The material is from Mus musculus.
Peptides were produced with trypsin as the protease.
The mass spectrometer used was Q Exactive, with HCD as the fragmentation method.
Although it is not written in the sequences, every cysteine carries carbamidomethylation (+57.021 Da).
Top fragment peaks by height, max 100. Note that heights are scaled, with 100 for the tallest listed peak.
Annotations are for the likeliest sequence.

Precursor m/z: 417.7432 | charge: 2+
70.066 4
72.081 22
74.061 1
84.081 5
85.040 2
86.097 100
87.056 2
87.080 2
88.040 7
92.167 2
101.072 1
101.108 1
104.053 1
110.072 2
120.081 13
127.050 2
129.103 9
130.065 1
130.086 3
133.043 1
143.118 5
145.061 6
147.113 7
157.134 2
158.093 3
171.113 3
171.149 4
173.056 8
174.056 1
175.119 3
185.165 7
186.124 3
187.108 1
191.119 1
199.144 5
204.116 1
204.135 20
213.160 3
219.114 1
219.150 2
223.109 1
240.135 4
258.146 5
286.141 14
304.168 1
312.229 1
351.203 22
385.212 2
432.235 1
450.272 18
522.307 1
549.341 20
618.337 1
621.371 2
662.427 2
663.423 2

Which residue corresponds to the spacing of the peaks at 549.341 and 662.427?
The spacing of 113.086 matches leucine or isoleucine (L/I), whose residue mass is 113.084.

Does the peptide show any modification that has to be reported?
Nope.

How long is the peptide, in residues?
Length: 8 residues.

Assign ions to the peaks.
[(147.113, "y1 +K"), (204.135, "y2 +G"), (351.203, "y3 +F"), (450.272, "y4 +V"), (549.341, "y5 +V"), (662.427, "y6 +L"), (173.056, "b2 +DG"), (286.141, "b3 +L"), (385.212, "b4 +V"), (129.103, "y1-18"), (130.086, "y1-17"), (186.124, "y2-18"), (187.108, "y2-17"), (88.040, "a1"), (145.061, "a2"), (258.146, "a3"), (143.118, "internal GL-28"), (171.113, "internal GL"), (171.149, "internal VV-28"), (185.165, "internal LV-28"), (199.144, "internal VV"), (213.160, "internal LV"), (304.168, "internal VFG"), (312.229, "internal LVV"), (72.081, "Imm-V"), (84.081, "Imm-K-17"), (86.097, "Imm-L/I"), (101.108, "Imm-K"), (120.081, "Imm-F")]

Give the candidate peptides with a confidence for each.
DGLVVFGK [99%]

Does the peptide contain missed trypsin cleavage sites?
None were missed.

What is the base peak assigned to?
That peak, m/z 86.097, is Imm-L/I: the immonium ion of leucine or isoleucine.